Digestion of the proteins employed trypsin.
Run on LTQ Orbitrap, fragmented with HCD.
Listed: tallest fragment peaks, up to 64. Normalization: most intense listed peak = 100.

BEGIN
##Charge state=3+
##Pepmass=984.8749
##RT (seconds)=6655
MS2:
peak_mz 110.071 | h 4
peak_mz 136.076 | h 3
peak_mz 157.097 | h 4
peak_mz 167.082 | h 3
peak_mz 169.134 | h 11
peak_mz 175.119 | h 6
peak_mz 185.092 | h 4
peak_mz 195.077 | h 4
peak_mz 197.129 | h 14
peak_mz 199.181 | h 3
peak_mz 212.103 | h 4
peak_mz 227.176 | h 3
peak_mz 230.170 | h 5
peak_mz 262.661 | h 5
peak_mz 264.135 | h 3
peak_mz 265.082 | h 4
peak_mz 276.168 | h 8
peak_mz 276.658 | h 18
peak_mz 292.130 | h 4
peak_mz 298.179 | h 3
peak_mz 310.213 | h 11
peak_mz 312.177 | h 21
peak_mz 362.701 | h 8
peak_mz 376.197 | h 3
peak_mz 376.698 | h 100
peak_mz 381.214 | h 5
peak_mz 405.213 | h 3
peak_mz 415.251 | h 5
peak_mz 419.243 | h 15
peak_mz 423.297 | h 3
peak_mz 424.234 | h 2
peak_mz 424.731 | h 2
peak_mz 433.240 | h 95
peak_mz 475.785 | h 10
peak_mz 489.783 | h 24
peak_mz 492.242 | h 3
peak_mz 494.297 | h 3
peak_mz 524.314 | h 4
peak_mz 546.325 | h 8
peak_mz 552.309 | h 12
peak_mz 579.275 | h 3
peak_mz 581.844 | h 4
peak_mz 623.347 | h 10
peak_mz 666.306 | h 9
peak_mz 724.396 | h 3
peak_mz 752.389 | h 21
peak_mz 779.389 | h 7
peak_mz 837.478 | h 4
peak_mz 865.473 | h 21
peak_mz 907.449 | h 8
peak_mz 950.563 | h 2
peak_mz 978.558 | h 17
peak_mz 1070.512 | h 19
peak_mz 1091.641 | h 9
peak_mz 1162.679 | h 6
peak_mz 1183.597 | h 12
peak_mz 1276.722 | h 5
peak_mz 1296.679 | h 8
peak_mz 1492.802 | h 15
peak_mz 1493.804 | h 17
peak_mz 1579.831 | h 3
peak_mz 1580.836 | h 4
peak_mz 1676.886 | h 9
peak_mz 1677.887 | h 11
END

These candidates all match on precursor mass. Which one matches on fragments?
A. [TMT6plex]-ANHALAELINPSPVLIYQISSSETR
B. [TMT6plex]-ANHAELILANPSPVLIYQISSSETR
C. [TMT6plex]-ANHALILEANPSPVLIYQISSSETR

B - [TMT6plex]-ANHAELILANPSPVLIYQISSSETR.

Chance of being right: 0.99
Identified fragments:
| m/z | ion |
|---|---|
| 376.698 | b5++ |
| 433.240 | b6++ |
| 489.783 | b7++ |
| 752.389 | b5+ |
| 865.473 | b6+ |
| 312.177 | b4++ |
| 1070.512 | y9+ |
| 276.658 | b3++ |
| 1493.804 | y13+ isotope |
| 978.558 | b7+ |
| 1492.802 | y13+ |
| 197.129 | PV internal |
| 552.309 | b3+ |
| 1183.597 | y10+ |
| 310.213 | PVL internal |
| 169.134 | PV-CO internal |
| 1677.887 | y15+ isotope |
| 623.347 | b4+ |
| 1676.886 | y15+ |
| 666.306 | y6+ |
| 1091.641 | b8+ |
| 907.449 | y8+ |
| 1296.679 | y11+ |
| 546.325 | b8++ |
| 276.168 | y2+ |
| 779.389 | y7+ |
| 175.119 | y1+ |
| 1162.679 | b9+ |
| 230.170 | whole tag |
| 1276.722 | b10+ |
| 415.251 | b2+ |
| 381.214 | PSPV internal |
| 837.478 | a6+ |
| 185.092 | PS internal |
| 212.103 | NP internal |
| 524.314 | a3+ |
| 110.071 | H immonium |
| 581.844 | b9++ |
| 157.097 | PS-CO internal |
| 1580.836 | y14+ isotope |
| 292.130 | YQ internal |
| 423.297 | PVLI internal |
| 405.213 | y3+ |
| 199.181 | LI-CO internal |
| 167.082 | PS-H2O internal |
| 579.275 | y5+ |
| 227.176 | LI internal |
| 494.297 | PSPVL internal |
| 492.242 | y4+ |
| 136.076 | Y immonium |
| 264.135 | YQ-CO internal |
| 724.396 | a5+ |
| 1579.831 | y14+ |
| 950.563 | a7+ |
| 424.731 | b6-NH3++ |
| 424.234 | b6-H2O++ |